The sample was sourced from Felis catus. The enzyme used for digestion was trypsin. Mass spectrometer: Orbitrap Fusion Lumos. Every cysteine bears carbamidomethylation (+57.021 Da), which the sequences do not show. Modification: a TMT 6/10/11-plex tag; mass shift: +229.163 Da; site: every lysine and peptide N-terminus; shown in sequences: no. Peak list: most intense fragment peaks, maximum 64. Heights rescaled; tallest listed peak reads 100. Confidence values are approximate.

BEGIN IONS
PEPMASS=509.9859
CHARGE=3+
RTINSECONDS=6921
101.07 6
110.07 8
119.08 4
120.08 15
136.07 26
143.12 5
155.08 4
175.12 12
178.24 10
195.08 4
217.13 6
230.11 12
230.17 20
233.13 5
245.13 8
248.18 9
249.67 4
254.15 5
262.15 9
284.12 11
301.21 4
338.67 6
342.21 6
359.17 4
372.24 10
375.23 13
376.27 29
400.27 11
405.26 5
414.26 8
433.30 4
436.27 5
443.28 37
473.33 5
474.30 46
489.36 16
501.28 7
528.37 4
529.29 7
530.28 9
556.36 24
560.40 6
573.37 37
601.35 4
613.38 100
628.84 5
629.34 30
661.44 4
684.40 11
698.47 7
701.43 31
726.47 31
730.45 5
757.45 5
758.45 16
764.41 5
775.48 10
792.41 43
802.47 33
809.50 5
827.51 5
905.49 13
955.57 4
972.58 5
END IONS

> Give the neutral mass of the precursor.
1526.936 Da, obtained as 3 × (m/z − 1.00728).

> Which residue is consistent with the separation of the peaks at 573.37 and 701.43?
The peaks are 128.06 apart, matching glutamine (Q) with residue mass 128.06.

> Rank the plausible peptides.
AAAIGITQVVISR (0.99)

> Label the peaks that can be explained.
{"101.07": "immonium Q", "175.12": "y1", "230.11": "internal TQ", "230.17": "tag ion", "245.13": "y2-NH3", "262.15": "y2", "301.21": "b1", "342.21": "y6-H2O 2+", "372.24": "b2", "375.23": "y3", "443.28": "b3", "474.30": "y4", "528.37": "a4", "556.36": "b4", "573.37": "y5", "613.38": "b5", "684.40": "y6-NH3", "698.47": "a6", "701.43": "y6", "726.47": "b6", "802.47": "y7", "809.50": "b7-H2O", "827.51": "b7", "955.57": "b8", "972.58": "y9"}

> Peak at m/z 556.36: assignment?
Assignment for m/z 556.36: b4, i.e. the first 4 residues (AAAI), charge 1+.

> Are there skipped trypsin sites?
None present.

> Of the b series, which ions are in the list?
b1, b2, b3, b4, b5, b6, b7 and b8.